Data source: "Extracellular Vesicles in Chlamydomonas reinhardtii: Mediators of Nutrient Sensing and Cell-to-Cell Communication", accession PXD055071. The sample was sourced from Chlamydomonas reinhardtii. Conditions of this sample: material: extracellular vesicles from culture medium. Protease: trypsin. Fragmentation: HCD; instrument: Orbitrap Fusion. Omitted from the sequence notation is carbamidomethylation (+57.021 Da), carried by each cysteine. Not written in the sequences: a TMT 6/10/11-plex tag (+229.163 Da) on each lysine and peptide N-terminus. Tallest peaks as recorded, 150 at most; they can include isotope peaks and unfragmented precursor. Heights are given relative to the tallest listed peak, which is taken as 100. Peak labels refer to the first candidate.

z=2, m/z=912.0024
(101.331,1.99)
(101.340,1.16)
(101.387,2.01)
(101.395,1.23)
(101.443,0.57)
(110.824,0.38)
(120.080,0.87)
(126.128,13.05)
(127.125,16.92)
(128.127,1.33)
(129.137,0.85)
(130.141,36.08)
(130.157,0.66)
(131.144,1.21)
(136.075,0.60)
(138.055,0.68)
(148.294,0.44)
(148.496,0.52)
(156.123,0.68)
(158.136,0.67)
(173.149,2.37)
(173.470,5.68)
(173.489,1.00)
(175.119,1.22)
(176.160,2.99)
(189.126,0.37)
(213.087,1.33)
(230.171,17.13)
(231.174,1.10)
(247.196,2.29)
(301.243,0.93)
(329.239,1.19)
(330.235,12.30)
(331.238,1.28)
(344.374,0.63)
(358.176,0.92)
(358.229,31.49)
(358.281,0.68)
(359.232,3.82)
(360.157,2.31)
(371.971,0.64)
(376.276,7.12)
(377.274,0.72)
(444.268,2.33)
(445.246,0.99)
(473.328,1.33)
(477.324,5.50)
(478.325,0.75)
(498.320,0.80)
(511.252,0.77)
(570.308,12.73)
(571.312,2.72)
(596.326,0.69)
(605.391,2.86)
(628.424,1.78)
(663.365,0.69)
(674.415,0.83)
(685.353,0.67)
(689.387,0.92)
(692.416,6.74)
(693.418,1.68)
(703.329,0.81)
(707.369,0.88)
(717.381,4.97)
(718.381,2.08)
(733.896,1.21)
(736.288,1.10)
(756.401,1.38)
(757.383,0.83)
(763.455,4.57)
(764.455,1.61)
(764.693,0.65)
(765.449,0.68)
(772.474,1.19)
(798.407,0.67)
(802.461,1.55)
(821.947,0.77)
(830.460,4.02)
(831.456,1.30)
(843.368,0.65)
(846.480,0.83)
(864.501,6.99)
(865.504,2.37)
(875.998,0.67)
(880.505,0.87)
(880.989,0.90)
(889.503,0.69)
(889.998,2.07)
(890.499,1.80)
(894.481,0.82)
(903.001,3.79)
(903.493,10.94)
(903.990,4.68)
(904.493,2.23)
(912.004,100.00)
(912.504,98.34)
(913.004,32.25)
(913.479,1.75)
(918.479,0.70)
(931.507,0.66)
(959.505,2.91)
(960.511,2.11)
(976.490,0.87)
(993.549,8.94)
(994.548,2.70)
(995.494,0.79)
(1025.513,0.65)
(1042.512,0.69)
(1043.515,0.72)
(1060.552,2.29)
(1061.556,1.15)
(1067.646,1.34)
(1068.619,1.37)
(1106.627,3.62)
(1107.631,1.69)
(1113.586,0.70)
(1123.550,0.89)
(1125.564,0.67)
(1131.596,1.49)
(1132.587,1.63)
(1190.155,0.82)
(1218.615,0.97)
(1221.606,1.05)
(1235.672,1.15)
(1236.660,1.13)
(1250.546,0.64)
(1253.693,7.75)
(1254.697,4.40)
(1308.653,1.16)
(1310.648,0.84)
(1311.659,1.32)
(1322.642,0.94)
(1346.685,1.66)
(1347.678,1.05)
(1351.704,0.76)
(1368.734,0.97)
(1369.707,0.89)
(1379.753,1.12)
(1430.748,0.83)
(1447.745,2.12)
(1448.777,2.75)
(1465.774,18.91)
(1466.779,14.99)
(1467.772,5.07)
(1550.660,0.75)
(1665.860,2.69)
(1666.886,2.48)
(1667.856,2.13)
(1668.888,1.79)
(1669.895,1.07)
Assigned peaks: imm(F) at 120.080, reporter at 126.128, reporter at 127.125, reporter at 128.127, reporter at 129.137, reporter at 130.141, reporter at 131.144, int(PD) at 213.087, cleaved tag at 230.171, cleaved tag iso1 at 231.174, a1 at 330.235, a1 iso1 at 331.238, b1 at 358.229, b1 iso1 at 359.232, int(PDF) at 360.157, y1 at 376.276, y2 at 477.324, y2 iso1 at 478.325, b3 at 570.308, b3 iso1 at 571.312, y3 at 605.391, y4-H2O at 674.415, a4 at 689.387, y4 at 692.416, y4 iso1 at 693.418, int(PDFIET) at 703.329, b4 at 717.381, b4 iso1 at 718.381, y5 at 763.455, y5 iso1 at 764.455, b5 at 830.460, b5 iso1 at 831.456, y6-H2O at 846.480, y6 at 864.501, y6 iso1 at 865.504, parent-H2O++ at 903.001, parent-NH3++ at 903.493, parent-NH3++ iso1 at 903.990, parent-NH3++ iso2 at 904.493, parent++ at 912.004, parent++ iso1 at 912.504, parent++ iso2 at 913.004, a6 at 931.507, b6 at 959.505, b6 iso1 at 960.511, y7 at 993.549, y7 iso1 at 994.548, b7-NH3 at 1043.515, b7 at 1060.552, b7 iso1 at 1061.556, y8 at 1106.627, y8 iso1 at 1107.631, b8-H2O at 1113.586, b8 at 1131.596, b9 at 1218.615, y9-H2O at 1235.672, y9-NH3 at 1236.660, y9 at 1253.693, y9 iso1 at 1254.697, b10 at 1346.685, b10 iso1 at 1347.678, y10-NH3 at 1351.704, y10 at 1368.734, b11 at 1447.745, y11-NH3 at 1448.777, y11 at 1465.774, y11 iso1 at 1466.779, y11 iso2 at 1467.772
Assignment: QPDFIETASQTK
ID confidence: 0.99
Modifications: only the fixed ones; Monoisotopic mass: 1821.9878 Da; Residues the ladder does not order: none